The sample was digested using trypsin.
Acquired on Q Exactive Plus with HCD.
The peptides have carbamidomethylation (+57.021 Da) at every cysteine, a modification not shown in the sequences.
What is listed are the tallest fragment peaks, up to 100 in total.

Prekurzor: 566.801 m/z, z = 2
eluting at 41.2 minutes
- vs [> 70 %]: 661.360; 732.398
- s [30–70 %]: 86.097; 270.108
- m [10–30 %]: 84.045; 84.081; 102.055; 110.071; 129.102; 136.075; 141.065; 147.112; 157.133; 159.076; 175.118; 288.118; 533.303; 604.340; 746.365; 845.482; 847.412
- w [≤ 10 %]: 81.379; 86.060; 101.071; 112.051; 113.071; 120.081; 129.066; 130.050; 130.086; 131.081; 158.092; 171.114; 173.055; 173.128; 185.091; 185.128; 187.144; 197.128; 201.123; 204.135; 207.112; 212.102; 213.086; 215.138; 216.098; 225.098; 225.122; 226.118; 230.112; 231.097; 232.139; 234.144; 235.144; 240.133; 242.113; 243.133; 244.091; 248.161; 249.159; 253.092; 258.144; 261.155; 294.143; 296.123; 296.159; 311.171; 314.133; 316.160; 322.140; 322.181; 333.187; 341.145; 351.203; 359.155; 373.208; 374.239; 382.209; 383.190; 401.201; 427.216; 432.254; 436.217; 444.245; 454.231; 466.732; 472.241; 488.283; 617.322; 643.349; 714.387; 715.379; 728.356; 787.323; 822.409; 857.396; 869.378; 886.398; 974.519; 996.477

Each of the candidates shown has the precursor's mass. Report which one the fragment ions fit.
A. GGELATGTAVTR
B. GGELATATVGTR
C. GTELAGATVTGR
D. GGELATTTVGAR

Option C. Count of matched b and y ions: 3 for A, 6 for B, 14 for C and 3 for D.

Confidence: secure
Peak assignments: {"175.118": "y1+", "232.139": "y2+", "333.187": "y3+", "432.254": "y4+", "533.303": "y5+", "604.340": "y6+", "661.360": "y7+", "732.398": "y8+", "845.482": "y9+", "974.519": "y10+", "159.076": "b2+", "288.118": "b3+", "401.201": "b4+", "472.241": "b5+", "158.092": "y1-NH3+", "316.160": "y3-NH3+", "643.349": "y7-H2O+", "322.181": "y7-H2O++", "714.387": "y8-H2O+", "141.065": "b2-H2O+", "270.108": "b3-H2O+", "383.190": "b4-H2O+", "454.231": "b5-H2O+", "131.081": "a2+", "373.208": "a4+", "444.245": "a5+", "101.071": "int. AG-CO", "129.066": "int. AG", "157.133": "int. LA-CO", "173.128": "int. TV-CO", "185.128": "int. LA", "201.123": "int. TV", "212.102": "int. GAT-H2O", "213.086": "int. TE-H2O", "215.138": "int. EL-CO", "225.122": "int. EL-H2O", "230.112": "int. GAT", "231.097": "int. TE", "240.133": "int. VTG-H2O", "243.133": "int. EL", "258.144": "int. VTG", "84.045": "imm E-H2O", "86.097": "imm L/I", "102.055": "imm E"}